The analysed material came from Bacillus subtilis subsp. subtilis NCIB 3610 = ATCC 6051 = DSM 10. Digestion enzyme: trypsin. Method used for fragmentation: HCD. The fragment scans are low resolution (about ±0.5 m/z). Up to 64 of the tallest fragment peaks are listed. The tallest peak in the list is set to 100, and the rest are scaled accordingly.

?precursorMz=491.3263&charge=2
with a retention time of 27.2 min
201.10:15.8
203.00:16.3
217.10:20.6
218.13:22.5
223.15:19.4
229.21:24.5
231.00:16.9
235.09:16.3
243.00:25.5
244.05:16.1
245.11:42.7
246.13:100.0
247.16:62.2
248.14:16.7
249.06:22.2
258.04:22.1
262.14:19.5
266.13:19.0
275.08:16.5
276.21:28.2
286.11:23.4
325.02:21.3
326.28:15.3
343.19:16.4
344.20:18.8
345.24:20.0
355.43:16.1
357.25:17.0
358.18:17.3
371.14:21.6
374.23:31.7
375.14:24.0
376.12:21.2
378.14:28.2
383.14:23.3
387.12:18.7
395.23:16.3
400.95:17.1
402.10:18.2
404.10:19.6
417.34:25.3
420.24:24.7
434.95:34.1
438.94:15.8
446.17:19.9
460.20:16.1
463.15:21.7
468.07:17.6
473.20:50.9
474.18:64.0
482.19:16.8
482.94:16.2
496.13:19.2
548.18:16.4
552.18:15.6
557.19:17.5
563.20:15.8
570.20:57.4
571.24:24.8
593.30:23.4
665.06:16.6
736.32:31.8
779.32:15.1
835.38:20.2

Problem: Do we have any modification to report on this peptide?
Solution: None to report.

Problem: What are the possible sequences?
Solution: LGIKPVGAVK
ID confidence: very strong

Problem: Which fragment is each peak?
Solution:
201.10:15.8 unassigned
203.00:16.3 unassigned
217.10:20.6 unassigned
218.13:22.5 unassigned
223.15:19.4 unassigned
229.21:24.5 unassigned
231.00:16.9 unassigned
235.09:16.3 unassigned
243.00:25.5 unassigned
244.05:16.1 unassigned
245.11:42.7 unassigned
246.13:100.0 y2
247.16:62.2 unassigned
248.14:16.7 unassigned
249.06:22.2 unassigned
258.04:22.1 unassigned
262.14:19.5 unassigned
266.13:19.0 b3-H2O
275.08:16.5 unassigned
276.21:28.2 unassigned
286.11:23.4 unassigned
325.02:21.3 unassigned
326.28:15.3 unassigned
343.19:16.4 unassigned
344.20:18.8 unassigned
345.24:20.0 unassigned
355.43:16.1 unassigned
357.25:17.0 unassigned
358.18:17.3 unassigned
371.14:21.6 unassigned
374.23:31.7 y4
375.14:24.0 unassigned
376.12:21.2 unassigned
378.14:28.2 unassigned
383.14:23.3 unassigned
387.12:18.7 unassigned
395.23:16.3 b4-NH3
400.95:17.1 unassigned
402.10:18.2 unassigned
404.10:19.6 unassigned
417.34:25.3 unassigned
420.24:24.7 unassigned
434.95:34.1 y9^2
438.94:15.8 unassigned
446.17:19.9 unassigned
460.20:16.1 unassigned
463.15:21.7 unassigned
468.07:17.6 unassigned
473.20:50.9 y5
474.18:64.0 unassigned
482.19:16.8 parent-H2O^2
482.94:16.2 unassigned
496.13:19.2 unassigned
548.18:16.4 unassigned
552.18:15.6 unassigned
557.19:17.5 unassigned
563.20:15.8 unassigned
570.20:57.4 y6
571.24:24.8 y6 13C
593.30:23.4 unassigned
665.06:16.6 unassigned
736.32:31.8 b8
779.32:15.1 unassigned
835.38:20.2 b9

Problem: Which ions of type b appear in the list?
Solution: b8 and b9.

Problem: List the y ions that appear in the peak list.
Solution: y2, y4, y5, y6 and y9.